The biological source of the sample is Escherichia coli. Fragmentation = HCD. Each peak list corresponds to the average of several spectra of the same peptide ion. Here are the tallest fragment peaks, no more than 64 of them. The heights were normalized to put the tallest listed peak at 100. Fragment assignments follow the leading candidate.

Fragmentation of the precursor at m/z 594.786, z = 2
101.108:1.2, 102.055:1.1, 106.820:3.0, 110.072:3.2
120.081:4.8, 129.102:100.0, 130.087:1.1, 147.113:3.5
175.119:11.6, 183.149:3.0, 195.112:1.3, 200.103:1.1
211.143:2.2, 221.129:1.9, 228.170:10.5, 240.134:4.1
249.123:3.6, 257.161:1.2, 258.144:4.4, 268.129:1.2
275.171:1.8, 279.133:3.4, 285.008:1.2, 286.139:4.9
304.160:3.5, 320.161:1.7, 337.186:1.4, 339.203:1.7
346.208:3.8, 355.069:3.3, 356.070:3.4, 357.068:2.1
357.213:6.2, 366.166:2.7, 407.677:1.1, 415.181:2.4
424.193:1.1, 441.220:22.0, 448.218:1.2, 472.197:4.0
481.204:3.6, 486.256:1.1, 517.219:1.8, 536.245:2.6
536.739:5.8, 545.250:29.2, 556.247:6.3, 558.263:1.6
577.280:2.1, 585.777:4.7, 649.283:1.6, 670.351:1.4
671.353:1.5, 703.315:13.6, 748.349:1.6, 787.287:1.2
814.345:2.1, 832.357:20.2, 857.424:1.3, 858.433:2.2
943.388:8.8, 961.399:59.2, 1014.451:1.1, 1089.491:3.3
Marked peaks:
- y1, 175.12
- y2, 304.16
- y3, 441.22
- y4, 556.25
- y5, 703.32
- y6, 832.36
- y7, 961.40
- y7++, 481.20
- y8, 1089.49
- y8++, 545.25
- b2, 228.17
- b3, 357.21
- b4, 486.26
- b6, 748.35
- b8, 1014.45
- y3-NH3, 424.19
- y6-H2O, 814.35
- y6-H2O++, 407.68
- y7-H2O, 943.39
- y7-H2O++, 472.20
- y8-H2O++, 536.25
- y8-NH3++, 536.74
- b2-NH3, 211.14
- b3-H2O, 339.20
- b6-NH3++, 366.17
- precursor-H2O++, 585.78
- int(KE-H2O), 240.13
- int(KE), 258.14
- imm(K), 101.11
- imm(E), 102.06
- imm(H), 110.07
- imm(F), 120.08
Possible identities:
1) VKEEFDHER: 99%
Modified residues: none
Calculated monoisotopic mass: 1187.5571 Da
Matched intensity: 60%
Cleavages seen: 8 of 8
Taxon: Escherichia coli